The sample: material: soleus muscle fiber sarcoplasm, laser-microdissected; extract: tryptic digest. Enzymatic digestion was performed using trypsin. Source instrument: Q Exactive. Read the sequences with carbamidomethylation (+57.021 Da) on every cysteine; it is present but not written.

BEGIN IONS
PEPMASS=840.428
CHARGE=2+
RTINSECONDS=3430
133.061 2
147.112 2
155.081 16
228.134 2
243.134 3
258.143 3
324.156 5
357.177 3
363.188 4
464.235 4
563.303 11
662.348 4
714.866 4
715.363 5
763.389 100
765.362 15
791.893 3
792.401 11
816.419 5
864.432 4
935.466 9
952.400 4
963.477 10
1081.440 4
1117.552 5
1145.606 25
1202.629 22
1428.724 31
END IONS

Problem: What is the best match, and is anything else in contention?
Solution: PGPPEGPLAVSDVTSEK
Match probability: 0.99

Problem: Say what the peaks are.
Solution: 763.389 [y15++], 1428.724 [y14+], 1145.606 [y11+], 1202.629 [y12+], 155.081 [b2+], 765.362 [y7+], 563.303 [y5+], 935.466 [y9+], 324.156 [PPE internal], 816.419 [b9+], 715.363 [y14++ isotope], 1117.552 [b12+], 363.188 [y3+], 864.432 [y8+], 714.866 [y14++], 464.235 [y4+], 791.893 [y16++], 258.143 [y2-H2O+], 147.112 [y1+]

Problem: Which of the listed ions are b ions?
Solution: b2, b9 and b12.

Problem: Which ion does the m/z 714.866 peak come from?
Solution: m/z 714.866 = y14++; the last 14 residues (PEGPLAVSDVTSEK), charge 2+.